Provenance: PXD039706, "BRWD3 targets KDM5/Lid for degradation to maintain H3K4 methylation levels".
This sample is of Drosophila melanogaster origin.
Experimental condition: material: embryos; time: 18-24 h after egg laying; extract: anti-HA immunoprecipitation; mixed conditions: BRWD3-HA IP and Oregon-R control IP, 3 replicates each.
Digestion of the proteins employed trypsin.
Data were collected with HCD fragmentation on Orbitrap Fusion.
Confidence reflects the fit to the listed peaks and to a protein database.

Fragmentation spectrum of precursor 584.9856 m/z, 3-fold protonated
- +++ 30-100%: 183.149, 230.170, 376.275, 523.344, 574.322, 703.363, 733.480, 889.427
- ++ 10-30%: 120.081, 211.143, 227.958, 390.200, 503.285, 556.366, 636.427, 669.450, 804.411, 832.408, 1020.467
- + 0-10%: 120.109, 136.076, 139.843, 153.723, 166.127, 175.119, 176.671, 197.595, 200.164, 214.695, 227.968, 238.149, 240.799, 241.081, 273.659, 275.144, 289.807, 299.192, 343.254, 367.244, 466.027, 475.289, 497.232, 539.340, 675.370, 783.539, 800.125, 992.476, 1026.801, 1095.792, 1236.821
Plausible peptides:
1. [TMT6plex]-C[Carbamidomethyl]IAEEGMPIFK[TMT6plex] - firm, 99%
Modifications: a TMT 6/10/11-plex tag on the N-terminus, carbamidomethylation on C1 and a TMT 6/10/11-plex tag on K11; Monoisotopic mass: 1751.9356 Da; Backbone bonds with an ion: 10 of 10; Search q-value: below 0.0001; From protein: DnaJ-like-2, isoform A (Droj2, Q9VFV9); Position in protein: 308-318; Taxon: Drosophila melanogaster; Measured neutral mass: 1751.935 Da
Interpreted peaks:
120.081,imm. F
183.149,internal-PI-CO
211.143,internal-PI
230.170,tag ion
367.244,y4++
376.275,y1
390.200,b1
475.289,a2
503.285,b2
523.344,y2
574.322,b3
636.427,y3
675.370,a4
703.363,b4
733.480,y4
804.411,a5
832.408,b5
889.427,b6
992.476,a7
1020.467,b7